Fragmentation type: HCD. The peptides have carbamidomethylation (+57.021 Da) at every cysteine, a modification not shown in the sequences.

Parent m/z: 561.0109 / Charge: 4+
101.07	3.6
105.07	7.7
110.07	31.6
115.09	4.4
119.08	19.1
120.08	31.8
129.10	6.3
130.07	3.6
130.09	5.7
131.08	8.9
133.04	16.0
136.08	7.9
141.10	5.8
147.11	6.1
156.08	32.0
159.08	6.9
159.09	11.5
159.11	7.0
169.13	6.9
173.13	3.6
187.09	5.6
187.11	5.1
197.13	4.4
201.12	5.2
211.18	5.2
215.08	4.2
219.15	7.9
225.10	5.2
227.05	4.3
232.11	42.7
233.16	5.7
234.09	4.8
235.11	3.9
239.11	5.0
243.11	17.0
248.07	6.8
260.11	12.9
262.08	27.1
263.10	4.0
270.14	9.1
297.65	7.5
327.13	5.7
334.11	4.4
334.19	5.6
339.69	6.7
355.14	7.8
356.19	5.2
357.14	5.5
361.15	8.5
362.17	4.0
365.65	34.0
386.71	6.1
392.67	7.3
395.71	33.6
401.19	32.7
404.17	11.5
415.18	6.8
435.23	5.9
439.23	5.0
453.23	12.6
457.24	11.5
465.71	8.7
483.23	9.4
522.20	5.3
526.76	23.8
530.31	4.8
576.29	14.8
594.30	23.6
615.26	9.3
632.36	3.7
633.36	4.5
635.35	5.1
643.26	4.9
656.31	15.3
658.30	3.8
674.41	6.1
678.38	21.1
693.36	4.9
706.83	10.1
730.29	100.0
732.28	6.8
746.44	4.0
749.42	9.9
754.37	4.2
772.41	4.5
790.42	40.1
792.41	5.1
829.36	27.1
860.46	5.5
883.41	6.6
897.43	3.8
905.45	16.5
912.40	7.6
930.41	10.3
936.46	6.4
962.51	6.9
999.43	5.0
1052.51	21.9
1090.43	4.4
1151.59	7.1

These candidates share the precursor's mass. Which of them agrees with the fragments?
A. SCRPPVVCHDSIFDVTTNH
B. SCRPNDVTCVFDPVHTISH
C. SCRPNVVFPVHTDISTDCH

Choice B, SCRPNDVTCVFDPVHTISH. Matched b and y ions stand at 3 for A, 27 for B and 5 for C.

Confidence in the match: almost certain, 99%
What each peak is:
H immonium 110.07
F immonium 120.08
C(cam) immonium 133.04
y1+ 156.08
int. PV-CO 169.13
int. VT-CO 173.13
int. PV 197.13
int. VT 201.12
y2-H2O+ 225.10
int. CV-CO 232.11
int. TC-CO 234.09
int. FD-CO 235.11
int. HT 239.11
y2+ 243.11
b2+ 248.07
int. CV 260.11
int. TC 262.08
int. FD 263.10
y5++ 297.65
int. PND 327.13
int. PVH 334.19
y3+ 356.19
b6-NH3++ 357.14
int. VTC 361.15
int. VFD 362.17
b6++ 365.65
y7-H2O++ 386.71
y7++ 395.71
b3+ 404.17
b7++ 415.18
int. PVHT 435.23
y4-H2O+ 439.23
y8++ 453.23
y4+ 457.24
b8++ 465.71
int. RPND 483.23
int. CVFD 522.20
y9++ 526.76
y10++ 576.29
y5+ 594.30
b5+ 615.26
int. PVHTIS 635.35
y11++ 656.31
y6+ 693.36
y12++ 706.83
b6+ 730.29
y7-H2O+ 772.41
y7+ 790.42
b7+ 829.36
y8+ 905.45
b8-H2O+ 912.40
b8+ 930.41
y9+ 1052.51
b9+ 1090.43
y10+ 1151.59